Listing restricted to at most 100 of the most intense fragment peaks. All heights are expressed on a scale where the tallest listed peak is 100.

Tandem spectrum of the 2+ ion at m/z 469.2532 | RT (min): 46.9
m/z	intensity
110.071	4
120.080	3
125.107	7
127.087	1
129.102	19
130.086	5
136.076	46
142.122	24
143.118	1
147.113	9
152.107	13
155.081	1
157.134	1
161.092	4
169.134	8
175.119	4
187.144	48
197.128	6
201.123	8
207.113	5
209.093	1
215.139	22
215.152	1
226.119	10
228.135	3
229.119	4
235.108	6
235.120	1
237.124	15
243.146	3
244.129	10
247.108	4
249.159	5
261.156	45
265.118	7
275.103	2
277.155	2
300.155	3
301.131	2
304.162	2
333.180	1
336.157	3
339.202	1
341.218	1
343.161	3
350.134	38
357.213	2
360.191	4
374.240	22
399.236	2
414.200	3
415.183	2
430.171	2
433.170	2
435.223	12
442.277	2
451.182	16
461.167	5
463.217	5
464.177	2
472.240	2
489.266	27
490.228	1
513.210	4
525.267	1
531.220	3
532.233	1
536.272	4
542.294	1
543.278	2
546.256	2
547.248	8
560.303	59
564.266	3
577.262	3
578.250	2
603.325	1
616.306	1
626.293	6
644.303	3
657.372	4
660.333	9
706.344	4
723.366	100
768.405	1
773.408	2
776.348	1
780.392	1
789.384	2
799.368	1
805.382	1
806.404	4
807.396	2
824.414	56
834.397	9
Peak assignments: 147.113 y1 +K; 261.156 y2 +N; 374.240 y3 +I; 489.266 y4 +D; 560.303 y5 +A; 723.366 y6 +Y; 824.414 y7 +T; 215.139 b2 +LT; 564.266 b5 +YAD; 129.102 y1-H2O; 130.086 y1-NH3; 243.146 y2-H2O; 244.129 y2-NH3; 357.213 y3-NH3; 472.240 y4-NH3; 542.294 y5-H2O; 543.278 y5-NH3; 706.344 y6-NH3; 806.404 y7-H2O; 197.128 b2-H2O; 360.191 b3-H2O; 546.256 b5-H2O; 187.144 a2; 536.272 a5; 201.123 internal DI-CO; 207.113 internal YA-CO; 228.135 internal IN; 229.119 internal DI; 235.108 internal YA; 237.124 internal TY-CO; 247.108 internal TY-H2O; 265.118 internal TY; 300.155 internal ADI; 336.157 internal TYA; 343.161 internal DIN; 350.134 internal YAD; 414.200 internal ADIN; 451.182 internal TYAD; 463.217 internal YADI; 136.076 Imm-Y
Candidate: LTYADINK (prob. 99%)
Chemical formula: C42H68N10O14; Calculated monoisotopic mass: 936.4916 Da; Cleavages seen: 7 of 7; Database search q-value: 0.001

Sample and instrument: enzyme=trypsin. Analysis was carried out on Orbitrap Exploris 480.